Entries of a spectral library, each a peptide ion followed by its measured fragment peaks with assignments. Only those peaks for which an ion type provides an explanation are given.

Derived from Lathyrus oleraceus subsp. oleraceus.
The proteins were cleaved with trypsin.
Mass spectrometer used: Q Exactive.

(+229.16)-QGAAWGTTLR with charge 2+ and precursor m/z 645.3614
peak 112.087 / 64 "imm R-17"
peak 158.092 / 172 "y1-17"
peak 175.119 / 682 "y1"
peak 230.170 / 943 "intact tag"
peak 271.176 / 114 "y2-17"
peak 288.202 / 106 "y2"
peak 330.233 / 282 "a1"
peak 358.228 / 295 "b1"
peak 372.223 / 64 "y3-17"
peak 386.182 / 56 "int. GAAW"
peak 389.250 / 68 "y3"
peak 415.250 / 290 "b2"
peak 458.293 / 221 "a3"
peak 486.288 / 475 "b3"
peak 529.330 / 134 "a4"
peak 530.296 / 57 "y5-17"
peak 557.324 / 827 "b4"
peak 715.408 / 114 "a5"
peak 716.369 / 58 "y6-17"
peak 733.398 / 100 "y6"
peak 743.402 / 270 "b5"
peak 800.425 / 388 "b6"
peak 804.442 / 55 "y7"
peak 883.462 / 65 "b7-18"
peak 901.472 / 124 "b7"
peak 932.493 / 451 "y9"
peak 974.523 / 89 "a8"
peak 984.509 / 90 "b8-18"
peak 1002.522 / 71 "b8"
peak 1289.713 / 999 "parent"
Match probability: 0.99

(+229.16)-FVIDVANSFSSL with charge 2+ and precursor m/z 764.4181
peak 120.081 / 230 "imm F"
peak 132.102 / 34 "y1"
peak 147.076 / 28 "int. SS-28"
peak 157.061 / 22 "int. SS-18"
peak 174.087 / 14 "int. NS-28"
peak 175.071 / 41 "int. SS"
peak 184.072 / 37 "int. NS-18"
peak 201.123 / 22 "y2-18"
peak 202.082 / 30 "int. NS"
peak 207.113 / 58 "int. SF-28"
peak 215.103 / 11 "int. DV"
peak 217.097 / 21 "int. SF-18"
peak 219.134 / 47 "y2"
peak 229.119 / 30 "int. ID"
peak 230.170 / 129 "intact tag"
peak 235.108 / 38 "int. SF"
peak 255.108 / 26 "int. ANS-18"
peak 273.120 / 13 "int. ANS"
peak 288.155 / 12 "y3-18"
peak 304.129 / 35 "int. SFS-18"
peak 322.140 / 11 "int. SFS"
peak 328.186 / 14 "int. VID"
peak 349.244 / 40 "a1"
peak 377.238 / 176 "b1"
peak 448.312 / 24 "a2"
peak 476.307 / 231 "b2"
peak 561.396 / 15 "a3"
peak 589.391 / 122 "b3"
peak 704.418 / 999 "b4"
peak 775.491 / 37 "a5"
peak 803.486 / 341 "b5"
peak 874.523 / 204 "b6"
peak 988.569 / 53 "b7"
peak 1057.585 / 44 "b8-18"
peak 1075.596 / 19 "b8"
Match probability: 0.99

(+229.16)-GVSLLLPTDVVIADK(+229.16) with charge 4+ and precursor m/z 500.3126
peak 171.112 / 80 "int. PT-28"
peak 187.108 / 35 "int. VS"
peak 199.108 / 121 "int. PT"
peak 230.170 / 285 "intact tag"
peak 287.191 / 62 "b1"
peak 296.124 / 219 "int. PTD-18"
peak 314.134 / 658 "int. PTD"
peak 358.266 / 89 "a2"
peak 376.276 / 617 "y1"
peak 386.259 / 191 "b2"
peak 413.202 / 227 "int. PTDV"
peak 445.298 / 111 "a3"
peak 455.283 / 116 "b3-18"
peak 473.292 / 622 "b3"
peak 491.303 / 507 "y2"
peak 512.269 / 57 "int. PTDVV"
peak 558.381 / 302 "a4"
peak 562.340 / 559 "y3"
peak 568.366 / 75 "b4-18"
peak 586.375 / 999 "b4"
peak 671.466 / 126 "a5"
peak 675.424 / 259 "y4"
peak 699.460 / 910 "b5"
peak 774.491 / 88 "y5"
peak 812.544 / 344 "b6"
Match probability: 0.99